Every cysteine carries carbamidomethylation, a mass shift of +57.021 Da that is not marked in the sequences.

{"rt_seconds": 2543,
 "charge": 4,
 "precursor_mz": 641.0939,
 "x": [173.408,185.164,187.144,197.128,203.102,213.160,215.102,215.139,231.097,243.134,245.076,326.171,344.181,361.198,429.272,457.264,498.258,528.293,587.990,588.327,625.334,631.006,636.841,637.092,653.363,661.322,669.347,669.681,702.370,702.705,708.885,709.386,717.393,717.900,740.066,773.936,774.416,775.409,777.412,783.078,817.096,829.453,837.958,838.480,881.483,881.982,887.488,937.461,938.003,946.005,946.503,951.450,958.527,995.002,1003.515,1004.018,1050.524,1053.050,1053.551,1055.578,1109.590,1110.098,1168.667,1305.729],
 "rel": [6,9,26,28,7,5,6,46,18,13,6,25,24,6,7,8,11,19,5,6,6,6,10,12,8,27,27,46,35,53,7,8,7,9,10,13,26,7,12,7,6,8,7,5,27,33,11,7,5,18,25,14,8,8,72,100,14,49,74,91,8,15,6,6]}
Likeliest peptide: LTEIVDESQIQHIPAILYHWR
Estimated probability: 0.99
PTMs: none | Formula: C118H181N31O33 | Theoretical neutral mass: 2560.3438 Da | Precursor error: +1.0 ppm | Share of listed intensity explained: 91% | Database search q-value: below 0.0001 | Protein match: Hyaluronan synthase (hyaD2, A0A0D8FWF3) | Neutral mass: 2560.346 Da
Fragment assignments: 361.198 is y2, 498.258 is y3, 661.322 is y4, 887.488 is y6, 958.527 is y7, 1055.578 is y8, 528.293 is y8^2, 1168.667 is y9, 1305.729 is y10, 653.363 is y10^2, 717.393 is y11^2, 773.936 is y12^2, 837.958 is y13^2, 881.483 is y14^2, 587.990 is y14^3, 946.005 is y15^2, 631.006 is y15^3, 1003.515 is y16^2, 669.347 is y16^3, 1053.050 is y17^2, 702.370 is y17^3, 1109.590 is y18^2, 740.066 is y18^3, 783.078 is y19^3, 215.139 is b2, 344.181 is b3, 457.264 is b4, 708.885 is y11-NH3^2, 829.453 is y13-NH3^2, 995.002 is y16-NH3^2, 197.128 is b2-H2O, 326.171 is b3-H2O, 187.144 is a2, 429.272 is a4, 636.841 is parent-NH3^4, 185.164 is internal IV-CO, 203.102 is internal TE-CO, 213.160 is internal IV, 215.102 is internal VD, 231.097 is internal TE, 243.134 is internal EI, 245.076 is internal DE, 588.327 is y14^3 iso1, 637.092 is parent-NH3^4 iso1, 669.681 is y16^3 iso1, 702.705 is y17^3 iso1, 709.386 is y11-NH3^2 iso1, 717.900 is y11^2 iso1, 881.982 is y14^2 iso1, 946.503 is y15^2 iso1, 1004.018 is y16^2 iso1, 1053.551 is y17^2 iso1, 1110.098 is y18^2 iso1

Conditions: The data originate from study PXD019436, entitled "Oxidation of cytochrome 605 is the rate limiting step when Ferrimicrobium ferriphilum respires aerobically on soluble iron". This one is from Ferrimicrobium acidiphilum DSM 19497. Recorded for this sample: strain: DSM 19497; material: cells. Proteins were proteolysed with trypsin. Data were collected with HCD fragmentation on Orbitrap Fusion.